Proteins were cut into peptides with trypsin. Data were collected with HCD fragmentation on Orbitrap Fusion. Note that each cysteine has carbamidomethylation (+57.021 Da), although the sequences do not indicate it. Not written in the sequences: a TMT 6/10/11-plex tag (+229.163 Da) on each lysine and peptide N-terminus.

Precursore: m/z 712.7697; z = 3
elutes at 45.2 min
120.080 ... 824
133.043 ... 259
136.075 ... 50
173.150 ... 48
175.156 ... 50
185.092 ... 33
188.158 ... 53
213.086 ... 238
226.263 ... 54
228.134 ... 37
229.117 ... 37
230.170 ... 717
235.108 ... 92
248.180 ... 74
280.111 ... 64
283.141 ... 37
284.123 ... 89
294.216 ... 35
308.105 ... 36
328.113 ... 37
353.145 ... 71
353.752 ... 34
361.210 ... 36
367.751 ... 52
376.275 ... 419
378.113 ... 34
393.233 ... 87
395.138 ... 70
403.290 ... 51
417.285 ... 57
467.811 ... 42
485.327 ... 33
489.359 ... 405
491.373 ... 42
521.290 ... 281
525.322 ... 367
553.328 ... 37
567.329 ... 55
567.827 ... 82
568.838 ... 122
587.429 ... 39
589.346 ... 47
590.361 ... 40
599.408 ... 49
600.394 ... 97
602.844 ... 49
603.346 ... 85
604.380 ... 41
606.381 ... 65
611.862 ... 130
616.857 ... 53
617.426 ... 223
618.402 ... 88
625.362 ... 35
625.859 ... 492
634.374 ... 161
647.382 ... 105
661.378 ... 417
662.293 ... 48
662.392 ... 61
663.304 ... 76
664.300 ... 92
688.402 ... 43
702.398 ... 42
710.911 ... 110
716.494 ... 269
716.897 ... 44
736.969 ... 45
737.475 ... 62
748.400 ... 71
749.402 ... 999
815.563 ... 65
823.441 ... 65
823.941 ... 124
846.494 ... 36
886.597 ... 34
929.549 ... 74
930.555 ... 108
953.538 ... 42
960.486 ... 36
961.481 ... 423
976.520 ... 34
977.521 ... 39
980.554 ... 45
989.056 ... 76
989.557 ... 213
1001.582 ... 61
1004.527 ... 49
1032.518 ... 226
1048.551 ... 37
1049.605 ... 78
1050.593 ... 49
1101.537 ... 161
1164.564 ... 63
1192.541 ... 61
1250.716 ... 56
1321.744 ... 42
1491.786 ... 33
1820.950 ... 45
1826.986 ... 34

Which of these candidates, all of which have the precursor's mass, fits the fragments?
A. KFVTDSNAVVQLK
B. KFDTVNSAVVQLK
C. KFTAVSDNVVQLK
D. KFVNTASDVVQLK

Chosen: A (KFVTDSNAVVQLK). The number of matched b and y ions is 18 for A, 15 for B, 11 for C and 12 for D.

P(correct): 99%
What each peak is: Imm-F 120.08, tag ion 230.17, b7++ 625.86, y1 376.28, b8++ 661.38, y2 489.36, b5++ 525.32, y4 716.49, y3 617.43, b6++ 568.84, b9++ 710.91, y3-NH3 600.39, y5 815.56, b3++ 417.29, b7 1250.72, b7-H2O++ 616.86, b2++ 367.75, y3-H2O 599.41, b4++ 467.81, b9-NH3++ 702.40, b8 1321.74, b1 587.43, b1++ 294.22, y6 886.60